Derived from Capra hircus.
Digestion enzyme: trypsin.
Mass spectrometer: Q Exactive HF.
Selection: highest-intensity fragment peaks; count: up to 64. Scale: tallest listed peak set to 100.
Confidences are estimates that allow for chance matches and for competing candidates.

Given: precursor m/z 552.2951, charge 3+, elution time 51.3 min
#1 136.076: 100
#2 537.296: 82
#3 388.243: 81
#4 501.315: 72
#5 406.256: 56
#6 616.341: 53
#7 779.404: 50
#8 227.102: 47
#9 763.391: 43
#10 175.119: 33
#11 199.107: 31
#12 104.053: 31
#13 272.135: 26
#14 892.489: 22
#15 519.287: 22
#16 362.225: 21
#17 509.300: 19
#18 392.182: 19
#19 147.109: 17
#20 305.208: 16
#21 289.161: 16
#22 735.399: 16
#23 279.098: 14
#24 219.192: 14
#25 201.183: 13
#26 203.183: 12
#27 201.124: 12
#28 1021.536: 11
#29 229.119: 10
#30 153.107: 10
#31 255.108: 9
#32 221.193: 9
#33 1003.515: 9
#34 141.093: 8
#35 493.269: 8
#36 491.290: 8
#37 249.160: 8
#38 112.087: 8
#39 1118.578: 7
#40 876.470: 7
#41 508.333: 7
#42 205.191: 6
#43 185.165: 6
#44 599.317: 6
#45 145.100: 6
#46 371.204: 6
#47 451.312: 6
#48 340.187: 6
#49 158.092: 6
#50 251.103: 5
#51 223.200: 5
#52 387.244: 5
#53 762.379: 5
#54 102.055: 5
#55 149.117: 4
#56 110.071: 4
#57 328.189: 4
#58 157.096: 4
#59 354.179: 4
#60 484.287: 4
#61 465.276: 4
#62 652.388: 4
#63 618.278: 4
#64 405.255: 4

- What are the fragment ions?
  175.119 (y1) | 289.161 (y2) | 501.315 (y4) | 616.341 (y5) | 779.404 (y6) | 892.489 (y7) | 1021.536 (y8) | 1118.578 (y9) | 406.256 (b1) | 537.296 (b2) | 763.391 (b4) | 876.470 (b5) | 158.092 (y1-17) | 272.135 (y2-17) | 371.204 (y3-17) | 484.287 (y4-17) | 599.317 (y5-17) | 762.379 (y6-17) | 1003.515 (y8-18) | 519.287 (b2-18) | 509.300 (a2) | 735.399 (a4) | 199.107 (internal-PE-28) | 201.124 (internal-DL-28) | 227.102 (internal-PE) | 229.119 (internal-DL) | 251.103 (internal-YD-28) | 279.098 (internal-YD) | 328.189 (internal-DLV) | 340.187 (internal-PEL) | 392.182 (internal-LYD) | 618.278 (internal-PELYD) | 102.055 (E immonium) | 104.053 (M immonium) | 112.087 (R-17 immonium) | 136.076 (Y immonium)

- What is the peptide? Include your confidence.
  (itraq8)-TMPELYDLVNR (almost certain, 99%)

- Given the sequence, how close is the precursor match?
  The calculated m/z is 552.2974, so the error is -4.1 ppm.

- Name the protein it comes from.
  Alpha-L-fucosidase (FUCA1, A0A452DS14), residues 218 to 228; the same sequence is also encoded elsewhere (other genes: 4).

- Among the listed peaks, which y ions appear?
  y1, y2, y4, y5, y6, y7, y8 and y9.